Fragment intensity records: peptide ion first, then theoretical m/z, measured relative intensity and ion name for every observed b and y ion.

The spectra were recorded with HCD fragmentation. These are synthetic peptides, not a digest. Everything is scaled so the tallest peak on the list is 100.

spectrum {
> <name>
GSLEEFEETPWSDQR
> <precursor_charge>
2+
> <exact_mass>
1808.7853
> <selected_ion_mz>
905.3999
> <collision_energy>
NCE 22
#	mz	RA	Ion
1	175.119	4	y1
2	303.178	9	y2
3	387.187	9	b4
4	418.204	7	y3
5	505.237	15	y4
6	516.230	13	b5
7	663.298	15	b6
8	691.316	4	y5
9	776.831	7	y12++
10	788.369	100	y6
11	792.341	13	b7
12	833.373	4	y13++
13	889.416	43	y7
14	921.384	22	b8
15	1018.459	28	y8
16	1022.431	43	b9
17	1147.501	26	y9
18	1294.570	20	y10
19	1305.563	7	b11
20	1423.612	7	y11
}

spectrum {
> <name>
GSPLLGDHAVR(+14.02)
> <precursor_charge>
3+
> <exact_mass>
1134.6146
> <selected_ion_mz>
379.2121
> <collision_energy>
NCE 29
#	mz	RA	Ion
1	145.061	19	b2
2	189.135	23	y1
3	248.653	22	y4++
4	288.203	14	y2
5	306.167	9	y5++
6	334.677	44	y6++
7	359.240	46	y3
8	391.219	100	y7++
9	447.761	41	y8++
10	468.282	1	b5
11	496.299	46	y4
12	611.326	9	y5
13	668.347	56	y6
14	781.432	38	y7
15	894.516	9	y8
}

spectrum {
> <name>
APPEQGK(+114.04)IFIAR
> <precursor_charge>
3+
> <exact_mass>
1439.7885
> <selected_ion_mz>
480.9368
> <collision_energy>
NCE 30
#	mz	RA	Ion
1	169.097	24	b2
2	175.119	13	y1
3	246.156	15	y2
4	253.658	3	y4++
5	359.240	25	y3
6	395.193	2	b4
7	459.780	2	y7++
8	506.309	69	y4
9	523.809	3	y8++
10	588.330	2	y9++
11	619.393	37	y5
12	636.857	100	y10++
13	685.383	22	y11++
14	822.410	6	b7
15	861.531	4	y6
16	918.552	18	y7
17	1046.611	16	y8
18	1175.653	4	y9
}

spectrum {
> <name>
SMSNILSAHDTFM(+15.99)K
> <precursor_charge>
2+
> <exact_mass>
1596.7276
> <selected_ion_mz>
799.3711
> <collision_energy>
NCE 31
#	mz	RA	Ion
1	147.113	31	y1
2	219.080	52	b2
3	294.148	18	y2
4	306.112	23	b3
5	420.155	41	b4
6	441.217	5	y3
7	533.239	52	b5
8	542.264	25	y4
9	646.323	5	b6
10	646.819	6	y11++
11	657.291	21	y5
12	690.335	25	y12++
13	794.350	33	y6
14	865.387	39	y7
15	952.419	74	y8
16	1056.478	8	b10
17	1065.503	100	y9
18	1178.587	10	y10
19	1304.594	6	b12
20	1379.662	8	y12
}

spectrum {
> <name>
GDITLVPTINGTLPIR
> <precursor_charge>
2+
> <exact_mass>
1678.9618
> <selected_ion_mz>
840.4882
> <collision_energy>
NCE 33
#	mz	RA	Ion
1	175.119	1	y1
2	286.140	4	b3
3	385.256	3	y3
4	387.187	10	b4
5	500.271	8	b5
6	541.322	5	y10++
7	590.856	1	y11++
8	599.340	4	b6
9	656.409	2	y6
10	770.452	4	y7
11	883.536	2	y8
12	984.584	2	y9
13	1081.636	100	y10
14	1180.705	14	y11
15	1293.789	3	y12
}

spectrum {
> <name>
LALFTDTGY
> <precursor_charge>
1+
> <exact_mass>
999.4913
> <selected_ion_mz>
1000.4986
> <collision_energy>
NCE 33
#	mz	RA	Ion
1	182.081	10	y1
2	185.128	76	b2
3	239.103	16	y2
4	298.213	100	b3
5	340.150	27	y3
6	445.281	14	b4
7	455.177	10	y4
8	546.329	8	b5
9	556.225	11	y5
10	661.356	10	b6
11	703.293	11	y6
12	762.403	5	b7
}

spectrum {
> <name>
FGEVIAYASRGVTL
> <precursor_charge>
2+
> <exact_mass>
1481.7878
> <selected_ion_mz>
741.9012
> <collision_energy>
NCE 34
#	mz	RA	Ion
1	132.102	2	y1
2	205.097	41	b2
3	233.150	15	y2
4	334.140	88	b3
5	433.208	30	b4
6	545.341	3	y5
7	546.292	3	b5
8	617.329	3	b6
9	632.373	14	y6
10	703.410	27	y7
11	866.473	56	y8
12	937.510	100	y9
13	1050.594	64	y10
14	1094.563	2	b10
15	1149.663	13	y11
16	1151.584	4	b11
17	1250.653	6	b12
18	1278.705	3	y12
19	1335.727	3	y13
}

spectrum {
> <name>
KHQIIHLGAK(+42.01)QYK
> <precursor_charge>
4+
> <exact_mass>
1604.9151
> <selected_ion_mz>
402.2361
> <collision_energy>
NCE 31
#	mz	RA	Ion
1	133.584	4	b2++
2	147.113	100	y1
3	197.614	3	b3++
4	253.154	1	b6+++
5	266.161	16	b2
6	304.674	7	y4++
7	310.176	91	y2
8	340.192	6	y5++
9	379.227	84	b6++
10	394.220	16	b3
11	425.245	3	y7++
12	438.235	32	y3
13	464.280	37	b8++
14	493.775	22	y8++
15	499.798	98	b9++
16	507.304	15	b4
17	550.317	7	y9++
18	584.851	16	b10++
19	608.340	32	y4
20	620.388	15	b5
21	679.377	18	y5
22	736.399	63	y6
23	757.447	18	b6
24	849.483	21	y7
25	927.552	1	b8
26	986.542	3	y8
27	998.589	12	b9
}

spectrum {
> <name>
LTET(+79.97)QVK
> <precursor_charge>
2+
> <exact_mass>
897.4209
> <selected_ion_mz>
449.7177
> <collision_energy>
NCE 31
#	mz	RA	Ion
1	147.113	28	y1
2	215.139	42	b2
3	246.181	23	y2
4	344.182	13	b3
5	374.240	17	y3
6	393.176	5	y6++
7	555.254	9	y4
8	684.296	26	y5
9	785.344	100	y6
}

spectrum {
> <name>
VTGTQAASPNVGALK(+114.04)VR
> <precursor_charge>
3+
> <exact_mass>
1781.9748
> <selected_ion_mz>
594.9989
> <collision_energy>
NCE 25
#	mz	RA	Ion
1	175.119	7	y1
2	201.123	21	b2
3	258.145	1	b3
4	274.187	14	y2
5	315.208	8	y4++
6	350.727	6	y5++
7	359.193	7	b4
8	379.238	13	y6++
9	428.772	9	y7++
10	485.793	1	y8++
11	487.251	7	b5
12	516.325	32	y3
13	534.320	55	y9++
14	558.288	8	b6
15	577.836	21	y10++
16	613.354	9	y11++
17	629.325	7	b7
18	629.409	27	y4
19	648.873	17	y12++
20	700.446	22	y5
21	712.902	9	y13++
22	716.357	10	b8
23	757.468	100	y6
24	763.426	3	y14++
25	791.937	18	y15++
26	842.460	7	y16++
27	856.536	12	y7
28	927.453	24	b10
29	970.579	5	y8
30	1026.521	3	b11
31	1067.632	14	y9
32	1083.543	2	b12
33	1154.664	7	y10
34	1225.701	3	y11
35	1296.738	1	y12
}